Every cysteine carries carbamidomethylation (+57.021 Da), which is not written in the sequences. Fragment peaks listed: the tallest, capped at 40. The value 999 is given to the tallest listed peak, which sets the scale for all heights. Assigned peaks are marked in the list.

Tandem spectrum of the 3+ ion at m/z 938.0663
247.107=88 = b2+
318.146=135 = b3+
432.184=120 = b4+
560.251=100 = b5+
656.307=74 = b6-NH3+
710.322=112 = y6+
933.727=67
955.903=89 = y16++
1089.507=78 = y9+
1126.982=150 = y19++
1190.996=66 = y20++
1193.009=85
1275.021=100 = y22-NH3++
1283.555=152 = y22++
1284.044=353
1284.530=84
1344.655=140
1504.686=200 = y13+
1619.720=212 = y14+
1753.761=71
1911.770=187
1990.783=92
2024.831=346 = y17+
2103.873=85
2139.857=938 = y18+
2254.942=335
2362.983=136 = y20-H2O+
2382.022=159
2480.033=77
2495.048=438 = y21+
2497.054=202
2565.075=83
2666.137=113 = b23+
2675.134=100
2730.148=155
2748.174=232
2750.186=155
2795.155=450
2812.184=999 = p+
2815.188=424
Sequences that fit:
1) M(+15.99)VANQLDNCMN(+0.98)GQMVEHLMDSVMK - 0.98
Molecular formula: C112H186N32O40S6 | Monoisotopic mass: 2811.1828 Da | Mass error: -2.0 ppm | Matched intensity: 57% | Bonds covered: 12 of 23 | Source protein: A-kinase anchor protein 3 (Akap3, O88987) | Protein positions: 667-690 | Order taken from the database: M1-V2, C9-M10, G12-V15, E16-L18, M19-M23

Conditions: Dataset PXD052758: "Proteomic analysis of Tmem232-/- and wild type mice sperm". In terms of species, the sample is from Mus musculus. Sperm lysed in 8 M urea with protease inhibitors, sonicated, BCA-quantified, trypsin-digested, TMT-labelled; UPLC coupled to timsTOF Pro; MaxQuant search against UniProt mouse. Conditions of this sample: material: sperm from caudal epididymis; time: 8 weeks old; multiplexed genotypes: Tmem232 knockout and wild type. Protease: trypsin. Instrument = timsTOF Pro. Multiply charged fragments may be listed at their singly charged m/z, since the data were charge-deconvoluted.